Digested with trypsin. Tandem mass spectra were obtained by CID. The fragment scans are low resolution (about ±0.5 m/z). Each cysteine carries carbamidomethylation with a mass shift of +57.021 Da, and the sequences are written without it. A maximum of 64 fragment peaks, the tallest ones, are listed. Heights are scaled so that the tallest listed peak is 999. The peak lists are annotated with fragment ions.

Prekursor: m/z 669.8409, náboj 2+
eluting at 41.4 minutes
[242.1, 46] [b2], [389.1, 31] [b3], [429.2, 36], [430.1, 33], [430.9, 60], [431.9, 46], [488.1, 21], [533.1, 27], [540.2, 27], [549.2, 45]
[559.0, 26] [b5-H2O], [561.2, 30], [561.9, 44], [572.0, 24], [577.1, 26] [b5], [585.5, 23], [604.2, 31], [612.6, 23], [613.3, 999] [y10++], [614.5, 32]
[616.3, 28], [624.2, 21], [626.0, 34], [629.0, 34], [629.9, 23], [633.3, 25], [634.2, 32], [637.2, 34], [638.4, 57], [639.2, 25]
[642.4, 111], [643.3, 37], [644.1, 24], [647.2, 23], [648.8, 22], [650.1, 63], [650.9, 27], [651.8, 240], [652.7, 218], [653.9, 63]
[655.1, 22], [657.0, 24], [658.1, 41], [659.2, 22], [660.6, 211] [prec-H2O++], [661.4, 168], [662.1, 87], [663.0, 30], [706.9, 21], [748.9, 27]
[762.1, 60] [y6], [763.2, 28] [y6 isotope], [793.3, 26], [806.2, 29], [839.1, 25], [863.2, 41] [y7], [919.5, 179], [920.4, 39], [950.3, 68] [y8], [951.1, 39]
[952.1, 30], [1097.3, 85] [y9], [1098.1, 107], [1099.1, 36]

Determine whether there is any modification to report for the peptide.
Yes. Reportable: oxidation on M3.

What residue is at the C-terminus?
It is arginine (R).

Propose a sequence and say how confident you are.
LQM[Oxidation]STTPFLER
Certainty: 99%

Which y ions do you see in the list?
y6, y7, y8, y9 and y10.